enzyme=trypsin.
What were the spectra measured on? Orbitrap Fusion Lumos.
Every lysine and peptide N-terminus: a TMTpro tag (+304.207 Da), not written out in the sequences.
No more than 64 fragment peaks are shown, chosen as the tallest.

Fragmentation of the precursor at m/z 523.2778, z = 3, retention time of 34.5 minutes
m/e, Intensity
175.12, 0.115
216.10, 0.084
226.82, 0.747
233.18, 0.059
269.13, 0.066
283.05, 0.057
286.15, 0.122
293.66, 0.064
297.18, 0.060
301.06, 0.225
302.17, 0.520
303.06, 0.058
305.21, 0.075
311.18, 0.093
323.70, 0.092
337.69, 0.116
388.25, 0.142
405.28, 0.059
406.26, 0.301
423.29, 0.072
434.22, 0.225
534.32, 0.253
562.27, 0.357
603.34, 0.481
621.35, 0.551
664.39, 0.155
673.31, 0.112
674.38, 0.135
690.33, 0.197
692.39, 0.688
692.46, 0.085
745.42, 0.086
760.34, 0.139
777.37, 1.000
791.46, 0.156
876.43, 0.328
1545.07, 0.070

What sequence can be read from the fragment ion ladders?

In neutral form, the 3+ precursor at m/z 523.2778 has a mass of 1566.812 Da.

y series from the C-terminal end, starting value H2O + H+ (19.018):
y1 175.12: +156.10 = R
y3 434.22: +259.10 = perhaps C + R, or M + Q (order unknown)
y4 562.27: +128.05 = Q
y5 690.33: +128.06 = Q
y6 777.37: +87.04 = S
y7 876.43: +99.06 = V
What is left from the last y ion to MH+: 691.39 = a gap that this step does not resolve

b series, N-terminal end first, starting from the mass of a proton (1.007):
b1 406.26: +405.25 = T with the terminal +304.21
b2 534.32: +128.06 = Q
b3 621.35: +87.03 = S
b4 692.39: +71.04 = A
b5 791.46: +99.07 = V

So far the sequence reads TQSAVSQQ[259.10 Da]R, with masses in place of the unread parts.

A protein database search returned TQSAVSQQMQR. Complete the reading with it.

259.10 Da is MQ, whose residues add up to 259.099.
Calculated mass 1566.811 Da; observed 1566.812 Da.

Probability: 0.99
Interpreted peaks: y1 = 175.12; y3 = 434.22; y4 = 562.27; y5 = 690.33; y6 = 777.37; y7 = 876.43; b1 = 406.26; b2 = 534.32; b3 = 621.35; b4 = 692.39; b5 = 791.46; y2-NH3 = 286.15; y5-NH3 = 673.31; y6-NH3 = 760.34; b3-H2O = 603.34; b4-H2O = 674.38; a4 = 664.39; QS internal = 216.10; intact tag = 305.21